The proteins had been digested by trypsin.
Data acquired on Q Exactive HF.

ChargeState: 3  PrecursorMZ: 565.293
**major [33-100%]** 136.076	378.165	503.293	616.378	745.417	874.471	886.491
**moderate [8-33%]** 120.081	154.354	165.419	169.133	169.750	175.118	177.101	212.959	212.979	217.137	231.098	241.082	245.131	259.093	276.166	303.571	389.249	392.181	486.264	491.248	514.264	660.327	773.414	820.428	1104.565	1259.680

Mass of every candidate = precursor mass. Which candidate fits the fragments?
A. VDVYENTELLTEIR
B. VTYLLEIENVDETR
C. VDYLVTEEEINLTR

C, which is VDYLVTEEEINLTR. The b and y ions that match come to 1 for A, 2 for B and 10 for C.

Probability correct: 0.99
Annotated peaks: 175.12 = y1 +R, 276.17 = y2 +T, 389.25 = y3 +L, 503.29 = y4 +N, 616.38 = y5 +I, 745.42 = y6 +E, 874.47 = y7 +E, 1104.57 = y9 +TE, 378.17 = b3 +VDY, 491.25 = b4 +L, 486.26 = y4-NH3, 231.10 = internal TE, 241.08 = internal EE-H2O, 259.09 = internal EE, 392.18 = internal DYL, 136.08 = imm Y